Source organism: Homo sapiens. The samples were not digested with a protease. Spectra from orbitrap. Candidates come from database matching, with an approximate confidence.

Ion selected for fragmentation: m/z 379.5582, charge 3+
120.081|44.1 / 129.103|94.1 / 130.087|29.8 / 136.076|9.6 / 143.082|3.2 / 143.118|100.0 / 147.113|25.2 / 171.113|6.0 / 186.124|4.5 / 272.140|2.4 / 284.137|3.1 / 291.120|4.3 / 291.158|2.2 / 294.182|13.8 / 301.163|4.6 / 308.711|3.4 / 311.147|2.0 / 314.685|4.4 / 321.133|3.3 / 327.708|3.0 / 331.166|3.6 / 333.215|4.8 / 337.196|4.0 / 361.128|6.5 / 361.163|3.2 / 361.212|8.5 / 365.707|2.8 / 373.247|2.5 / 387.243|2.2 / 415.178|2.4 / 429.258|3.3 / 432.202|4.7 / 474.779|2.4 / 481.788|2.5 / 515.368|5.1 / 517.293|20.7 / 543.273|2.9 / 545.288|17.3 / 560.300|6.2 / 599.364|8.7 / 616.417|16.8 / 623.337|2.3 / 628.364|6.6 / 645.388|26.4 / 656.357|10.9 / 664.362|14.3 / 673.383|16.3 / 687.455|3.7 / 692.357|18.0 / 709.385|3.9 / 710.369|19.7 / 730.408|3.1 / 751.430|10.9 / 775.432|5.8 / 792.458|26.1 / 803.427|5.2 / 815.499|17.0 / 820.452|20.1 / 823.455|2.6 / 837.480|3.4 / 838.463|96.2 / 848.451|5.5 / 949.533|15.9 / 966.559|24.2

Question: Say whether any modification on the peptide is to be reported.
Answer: Modifications to report: none.

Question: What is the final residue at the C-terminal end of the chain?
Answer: The residue is lysine (K).

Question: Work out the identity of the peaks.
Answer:
a2 143.118
y7 838.463
y1-H2O 129.103
imm F 120.081
y1-NH3 130.087
y1 147.113
y8 966.559
y7-H2O 820.452
y8-NH3 949.533
y2 294.182
y6 751.430
b6 599.364
b2 171.113
internal SGRM 432.202
internal SGR 301.163
internal KSGR 429.258
b7 730.408
b7++ 365.707
y8-H2O++ 474.779

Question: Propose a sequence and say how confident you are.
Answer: GIKSGRMIFK
Confidence in the match: 0.99

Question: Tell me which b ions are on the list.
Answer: b2, b6 and b7.

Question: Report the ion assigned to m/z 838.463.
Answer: The ion y7 accounts for m/z 838.463: the last 7 residues (SGRMIFK), charge 1+.